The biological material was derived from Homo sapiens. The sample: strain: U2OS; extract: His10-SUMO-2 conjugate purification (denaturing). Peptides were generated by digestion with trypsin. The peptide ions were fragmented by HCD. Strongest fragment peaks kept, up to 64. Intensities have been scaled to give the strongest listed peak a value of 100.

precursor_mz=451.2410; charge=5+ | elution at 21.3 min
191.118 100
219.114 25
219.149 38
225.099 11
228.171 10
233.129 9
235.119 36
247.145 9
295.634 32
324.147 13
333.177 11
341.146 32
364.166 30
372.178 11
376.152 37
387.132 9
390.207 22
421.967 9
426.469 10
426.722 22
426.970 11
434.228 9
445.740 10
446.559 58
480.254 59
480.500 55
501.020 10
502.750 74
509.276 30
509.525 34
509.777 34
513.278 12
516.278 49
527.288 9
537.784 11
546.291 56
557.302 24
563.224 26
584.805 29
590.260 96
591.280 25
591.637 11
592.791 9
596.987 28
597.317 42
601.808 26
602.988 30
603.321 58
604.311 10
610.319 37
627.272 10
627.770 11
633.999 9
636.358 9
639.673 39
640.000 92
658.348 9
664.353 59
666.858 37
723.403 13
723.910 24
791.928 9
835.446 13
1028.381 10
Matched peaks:
333.177	y3+ +GEK
434.228	y4+ +T
546.291	y9++
610.319	y10++ +Q
666.858	y11++ +I
723.403	y12++ +L
835.446	y14++ +SH
557.302	y14+++
602.988	y15+++ +H
219.114	b2+ +AF
791.928	b13++
601.808	y10-NH3++
658.348	y11-NH3++
191.118	a2+
603.321	y15+++ isotope
What it could be:
1. AFVQHSHLIQHQRVHTGEK (secure)
Modified residues: none | Intensity explained: 26% | Measured neutral mass: 2251.169 Da | Stretches of unproven order: A1-F2, V3-Q4, S6-H7, H11-R13, V14-H15, G17-K19